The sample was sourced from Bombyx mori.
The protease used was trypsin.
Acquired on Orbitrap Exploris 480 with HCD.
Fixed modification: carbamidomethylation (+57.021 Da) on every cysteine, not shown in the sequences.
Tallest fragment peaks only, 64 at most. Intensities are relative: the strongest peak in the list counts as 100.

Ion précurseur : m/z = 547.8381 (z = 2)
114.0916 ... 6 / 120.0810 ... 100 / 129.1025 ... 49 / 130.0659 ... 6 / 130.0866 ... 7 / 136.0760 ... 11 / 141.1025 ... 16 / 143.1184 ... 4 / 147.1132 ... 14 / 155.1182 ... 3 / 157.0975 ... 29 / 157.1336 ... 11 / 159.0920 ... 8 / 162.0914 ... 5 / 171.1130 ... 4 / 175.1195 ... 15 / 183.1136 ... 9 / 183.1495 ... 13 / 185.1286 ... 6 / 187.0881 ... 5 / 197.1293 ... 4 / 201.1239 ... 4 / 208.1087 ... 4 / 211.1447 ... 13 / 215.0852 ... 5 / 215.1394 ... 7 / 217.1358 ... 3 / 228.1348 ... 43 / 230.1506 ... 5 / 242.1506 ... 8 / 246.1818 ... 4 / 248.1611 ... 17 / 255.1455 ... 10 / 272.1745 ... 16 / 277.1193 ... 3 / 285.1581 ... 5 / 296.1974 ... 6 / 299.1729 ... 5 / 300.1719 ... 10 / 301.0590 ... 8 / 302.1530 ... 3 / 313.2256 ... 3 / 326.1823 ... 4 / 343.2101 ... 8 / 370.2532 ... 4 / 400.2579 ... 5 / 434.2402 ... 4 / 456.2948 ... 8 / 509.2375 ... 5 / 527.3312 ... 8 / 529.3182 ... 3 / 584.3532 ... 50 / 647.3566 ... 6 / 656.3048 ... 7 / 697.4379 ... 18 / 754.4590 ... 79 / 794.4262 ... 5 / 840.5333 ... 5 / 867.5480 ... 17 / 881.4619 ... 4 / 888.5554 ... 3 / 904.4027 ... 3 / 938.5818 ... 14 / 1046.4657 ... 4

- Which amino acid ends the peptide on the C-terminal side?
  The residue is arginine (R).

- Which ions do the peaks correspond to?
  129.1025 (a2), 143.1184 (internal-VA-28), 157.0975 (b2), 157.1336 (internal-AL-28), 171.1130 (internal-VA), 175.1195 (y1), 185.1286 (internal-AL), 228.1348 (b3), 242.1506 (internal-ALG), 255.1455 (y2-17), 272.1745 (y2), 299.1729 (internal-GLGA), 326.1823 (y3-17), 343.2101 (y3), 456.2948 (y4), 527.3312 (y5), 584.3532 (y6), 697.4379 (y7), 754.4590 (y8), 867.5480 (y9), 938.5818 (y10)

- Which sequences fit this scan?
  GVALGLGALAPR, probability 0.99